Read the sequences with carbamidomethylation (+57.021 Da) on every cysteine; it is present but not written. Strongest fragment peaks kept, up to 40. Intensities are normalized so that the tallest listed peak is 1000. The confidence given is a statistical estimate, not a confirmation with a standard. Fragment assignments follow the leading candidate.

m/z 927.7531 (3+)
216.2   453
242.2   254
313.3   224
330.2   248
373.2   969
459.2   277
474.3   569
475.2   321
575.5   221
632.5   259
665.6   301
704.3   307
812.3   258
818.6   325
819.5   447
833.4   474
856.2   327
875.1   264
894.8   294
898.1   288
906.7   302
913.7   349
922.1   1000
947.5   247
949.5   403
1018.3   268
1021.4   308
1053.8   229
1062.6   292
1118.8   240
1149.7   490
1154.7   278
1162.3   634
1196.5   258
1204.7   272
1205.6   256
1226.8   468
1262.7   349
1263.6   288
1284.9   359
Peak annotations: 373.2 (y3); 474.3 (y4); 819.5 (y7); 947.5 (y8); 1062.6 (y9); 1149.7 (y10); 575.5 (y10^2); 1262.7 (y11); 704.3 (y13^2); 949.5 (y18^2); 1018.3 (y19^2); 1118.8 (y21^2); 1162.3 (y22^2); 1226.8 (y23^2); 856.2 (y24^3); 216.2 (b2); 330.2 (b3); 459.2 (b4); 1154.7 (b22^2); 922.1 (precursor-H2O^3); 1263.6 (y11+i)
Best hit: TNNESSNHSFGSLGSLSDKESETPEK, 99%
Modified residues: none
Elemental formula: C113H177N33O49
Intensity explained: 61%
Bonds covered: 14 of 25
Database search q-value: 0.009
Precursor neutral mass: 2780.237 Da
Termini: one end was not made by the enzyme

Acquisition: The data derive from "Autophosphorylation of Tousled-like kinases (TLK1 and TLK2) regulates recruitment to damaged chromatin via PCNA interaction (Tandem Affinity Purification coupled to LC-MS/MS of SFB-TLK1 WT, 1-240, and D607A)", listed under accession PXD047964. The specimen is from Homo sapiens. Sample details: strain: HEK293T; material: cells; treatment: tandem affinity purification with SFB-TLK1 bait; extract: streptavidin and S-protein affinity purified complexes. Enzymatic digestion was performed using trypsin. Data acquired on Orbitrap Fusion Lumos. MS2 resolution: low (0.5 m/z tolerance).